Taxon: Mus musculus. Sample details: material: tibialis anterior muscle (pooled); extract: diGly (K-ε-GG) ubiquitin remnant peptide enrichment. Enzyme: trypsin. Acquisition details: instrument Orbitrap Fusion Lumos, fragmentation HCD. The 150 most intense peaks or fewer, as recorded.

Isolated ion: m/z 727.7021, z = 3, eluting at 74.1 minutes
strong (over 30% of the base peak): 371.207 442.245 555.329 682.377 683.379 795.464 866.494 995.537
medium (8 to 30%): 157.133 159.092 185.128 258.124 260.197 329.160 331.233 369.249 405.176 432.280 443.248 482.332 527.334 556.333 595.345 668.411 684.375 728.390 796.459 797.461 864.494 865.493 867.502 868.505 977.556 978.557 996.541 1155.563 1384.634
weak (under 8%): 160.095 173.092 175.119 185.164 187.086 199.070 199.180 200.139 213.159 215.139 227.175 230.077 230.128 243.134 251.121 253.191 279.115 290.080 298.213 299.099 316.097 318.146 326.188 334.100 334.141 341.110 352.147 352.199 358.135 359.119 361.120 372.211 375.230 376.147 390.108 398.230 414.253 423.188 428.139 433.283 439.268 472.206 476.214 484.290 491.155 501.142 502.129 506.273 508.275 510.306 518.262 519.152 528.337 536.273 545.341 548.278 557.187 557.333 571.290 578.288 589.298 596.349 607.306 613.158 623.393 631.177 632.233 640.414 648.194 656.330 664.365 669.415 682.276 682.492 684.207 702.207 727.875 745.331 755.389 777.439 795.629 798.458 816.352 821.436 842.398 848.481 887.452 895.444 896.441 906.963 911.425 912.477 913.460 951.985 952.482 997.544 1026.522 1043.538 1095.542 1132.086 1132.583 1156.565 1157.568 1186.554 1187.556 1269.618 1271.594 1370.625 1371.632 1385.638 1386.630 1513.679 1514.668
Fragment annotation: y2 (260.20); y3 (331.23); y4 (432.28); y5 (595.35); y6 (682.38); y7 (795.46); y7²⁺ (398.23); y8 (866.49); y9 (995.54); y10 (1155.56); y10²⁺ (578.29); y11 (1269.62); y12 (1384.63); y13 (1513.68); b2 (185.13); b3 (371.21); b4 (442.25); b5 (555.33); b6 (668.41); b8 (912.48); b9 (1026.52); b10 (1186.55); y6-H2O (664.37); y7-H2O (777.44); y8-H2O (848.48); a2 (157.13); a5 (527.33); a6 (640.41); TA internal (173.09); LI-CO internal (199.18); IE-CO internal (215.14); LI internal (227.18); DN internal (230.08); AW-CO internal (230.13); IE internal (243.13); AW internal (258.12); C(cam)E internal (290.08); ALI internal (298.21); AWA internal (329.16); SYT-H2O internal (334.14); EDN-H2O internal (341.11); SYT internal (352.15); EDN internal (359.12); C(cam)EA internal (361.12); DNC(cam) internal (390.11); SYTA internal (423.19); IEDN internal (472.21); WALI internal (484.29); EDNC(cam) internal (519.15); immonium W (159.09); immonium W+i (160.10); b3+i (372.21); y4+i (433.28); b4+i (443.25); a5+i (528.34); b5+i (556.33); b5+2i (557.33); y5+i (596.35); b6+i (669.42); y6+i (683.38); y8+i (867.50); y8+2i (868.51); y9+i (996.54); y9+2i (997.54); y10+i (1156.57); y10+2i (1157.57); b10+i (1187.56); y12+i (1385.64); y12+2i (1386.63)
Suggested sequence: LAWALIEDNC(cam)EALSYTAIK (confidence 99%)
Protein match: Titin (Ttn, A2ASS6) | Protein positions: 29886-29904 | Measured neutral mass: 2180.084 Da | Residues the ladder does not order: L1-A2, I18-K19